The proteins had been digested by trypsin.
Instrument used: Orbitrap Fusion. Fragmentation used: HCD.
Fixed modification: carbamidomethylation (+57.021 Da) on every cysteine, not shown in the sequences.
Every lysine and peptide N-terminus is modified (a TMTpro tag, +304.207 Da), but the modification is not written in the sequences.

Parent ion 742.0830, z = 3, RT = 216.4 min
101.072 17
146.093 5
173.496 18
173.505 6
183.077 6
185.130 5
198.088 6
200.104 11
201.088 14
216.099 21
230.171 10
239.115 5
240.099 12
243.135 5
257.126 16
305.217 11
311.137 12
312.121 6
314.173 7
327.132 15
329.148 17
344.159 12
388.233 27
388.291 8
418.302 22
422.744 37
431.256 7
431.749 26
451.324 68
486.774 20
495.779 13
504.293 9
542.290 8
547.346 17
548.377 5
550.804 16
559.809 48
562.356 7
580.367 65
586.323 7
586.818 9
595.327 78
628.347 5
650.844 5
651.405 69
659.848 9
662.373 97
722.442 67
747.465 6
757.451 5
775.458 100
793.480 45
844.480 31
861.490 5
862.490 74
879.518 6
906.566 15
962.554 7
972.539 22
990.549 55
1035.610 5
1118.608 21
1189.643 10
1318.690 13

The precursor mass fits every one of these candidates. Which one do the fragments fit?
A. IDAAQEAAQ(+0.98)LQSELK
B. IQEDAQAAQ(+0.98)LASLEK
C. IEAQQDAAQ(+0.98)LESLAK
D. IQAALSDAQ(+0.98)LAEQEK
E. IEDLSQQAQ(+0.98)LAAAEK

IEDLSQQAQ(+0.98)LAAAEK, labeled E. Tally of matched b and y ions: 2 for A, 3 for B, 3 for C, 3 for D and 16 for E.

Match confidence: confident
Matched peaks: b4 = 775.458 | b3 = 662.373 | b5 = 862.490 | y3 = 651.405 | y1 = 451.324 | y4 = 722.442 | y2 = 580.367 | b6 = 990.549 | y5 = 793.480 | b5-H2O = 844.480 | b6-H2O = 972.539 | b1 = 418.302 | int SQ = 216.099 | b7 = 1118.608 | int QAQ(+0.98) = 329.148 | b2 = 547.346 | imm(Q) = 101.072 | int QQ = 257.126 | y6 = 906.566 | int AQ(+0.98) = 201.088 | b9 = 1318.690 | int SQQ = 344.159 | cleaved tag = 305.217 | int QA = 200.104 | b8 = 1189.643 | a6 = 962.554 | y2-H2O = 562.356 | int AQ(+0.98)L = 314.173 | int SQ-H2O = 198.088 | a4 = 747.465 | y7 = 1035.610 | int Q(+0.98)L = 243.135 | int LA = 185.130 | b4-H2O = 757.451